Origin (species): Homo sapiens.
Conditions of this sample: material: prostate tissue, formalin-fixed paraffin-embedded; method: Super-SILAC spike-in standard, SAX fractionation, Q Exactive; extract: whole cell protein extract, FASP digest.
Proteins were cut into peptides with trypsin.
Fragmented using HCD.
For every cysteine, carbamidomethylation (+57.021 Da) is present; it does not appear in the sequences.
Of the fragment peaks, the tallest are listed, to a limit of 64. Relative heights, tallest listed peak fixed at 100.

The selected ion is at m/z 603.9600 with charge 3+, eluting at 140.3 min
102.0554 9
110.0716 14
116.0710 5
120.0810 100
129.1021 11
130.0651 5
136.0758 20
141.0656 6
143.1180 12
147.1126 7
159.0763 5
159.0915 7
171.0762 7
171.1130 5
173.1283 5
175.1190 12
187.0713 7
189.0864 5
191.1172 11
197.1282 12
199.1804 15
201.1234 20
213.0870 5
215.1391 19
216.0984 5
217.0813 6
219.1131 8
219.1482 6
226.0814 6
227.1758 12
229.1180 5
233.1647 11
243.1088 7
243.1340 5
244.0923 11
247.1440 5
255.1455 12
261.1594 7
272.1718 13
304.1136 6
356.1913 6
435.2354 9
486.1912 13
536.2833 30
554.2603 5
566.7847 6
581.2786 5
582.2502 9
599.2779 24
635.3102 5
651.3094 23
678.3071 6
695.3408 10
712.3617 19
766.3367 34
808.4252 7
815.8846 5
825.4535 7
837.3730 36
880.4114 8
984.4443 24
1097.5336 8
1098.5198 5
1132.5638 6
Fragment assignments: 175.1190: y1 +R; 272.1718: y2 +P; 435.2354: y3 +Y; 536.2833: y4 +T; 651.3094: y5 +D; 766.3367: y6 +D; 837.3730: y7 +A; 984.4443: y8 +F; 1097.5336: y9 +I; 244.0923: b2 +NE; 486.1912: b4 +NQ; 599.2779: b5 +L; 712.3617: b6 +I; 825.4535: b7 +I; 255.1455: y2-NH3; 226.0814: b2-H2O; 582.2502: b5-NH3; 695.3408: b6-NH3; 808.4252: b7-NH3; 216.0984: a2; 159.0763: internal-AD-CO; 187.0713: internal-AD; 189.0864: internal-DT-CO; 191.1172: internal-FA-CO; 199.1804: internal-LI-CO; 217.0813: internal-DT; 219.1131: internal-FA; 227.1758: internal-LI; 233.1647: internal-IF-CO; 243.1088: internal-NQ; 261.1594: internal-IF; 356.1913: internal-NQL; 102.0554: E immonium; 120.0810: F immonium; 136.0758: Y immonium
Candidate: NENQLIIFADDTYPR picked at isotope +1
Confidence in the match: 0.90
Modified residues: none
Monoisotopic mass: 1807.8741 Da
Bonds covered: 12 of 14
Taxon: Homo sapiens
Stretches of unproven order: N1-E2, N3-Q4